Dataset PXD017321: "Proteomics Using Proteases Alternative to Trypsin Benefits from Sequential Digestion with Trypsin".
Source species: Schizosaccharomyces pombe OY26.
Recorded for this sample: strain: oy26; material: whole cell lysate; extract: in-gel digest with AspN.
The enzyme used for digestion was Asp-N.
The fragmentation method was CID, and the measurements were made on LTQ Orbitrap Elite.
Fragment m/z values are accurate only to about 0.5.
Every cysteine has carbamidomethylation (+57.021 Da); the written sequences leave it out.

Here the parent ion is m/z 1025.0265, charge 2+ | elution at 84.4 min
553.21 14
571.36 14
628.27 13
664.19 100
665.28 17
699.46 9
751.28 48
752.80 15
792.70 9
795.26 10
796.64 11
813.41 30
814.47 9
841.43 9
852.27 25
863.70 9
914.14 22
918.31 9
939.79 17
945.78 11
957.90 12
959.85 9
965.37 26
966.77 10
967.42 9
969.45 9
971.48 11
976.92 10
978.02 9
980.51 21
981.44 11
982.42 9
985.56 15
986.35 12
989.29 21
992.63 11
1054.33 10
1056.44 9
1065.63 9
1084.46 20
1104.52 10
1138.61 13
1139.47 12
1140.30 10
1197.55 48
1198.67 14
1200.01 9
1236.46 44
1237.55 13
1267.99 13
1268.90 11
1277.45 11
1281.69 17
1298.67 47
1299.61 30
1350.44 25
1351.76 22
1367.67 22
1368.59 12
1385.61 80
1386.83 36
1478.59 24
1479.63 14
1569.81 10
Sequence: DLQTLKNPSSLTSPSSSTSV, probability 90%
Modifications: none | Molecular formula: C85H145N23O35 | Precursor error: +5.4 ppm | Explained intensity: 60% | Taxon: Schizosaccharomyces pombe | Precursor neutral mass: 2048.038 Da | Order not shown by the fragments: L2-L5, P14-S15, S16-V20
Peak labels:
- 553.21: b5-H2O
- 664.19: y7
- 665.28: y7 iso1
- 751.28: y8
- 795.26: b7-H2O
- 813.41: b7
- 814.47: b7 iso1
- 852.27: y9
- 965.37: y10
- 967.42: y19(2+)
- 969.45: a9
- 1056.44: a10
- 1084.46: b10
- 1139.47: y12
- 1140.30: y12 iso1
- 1197.55: b11
- 1198.67: b11 iso1
- 1236.46: y13
- 1237.55: y13 iso1
- 1298.67: b12
- 1299.61: b12 iso1
- 1350.44: y14
- 1367.67: b13-H2O
- 1385.61: b13
- 1478.59: y15
- 1479.63: y15 iso1
- 1569.81: b15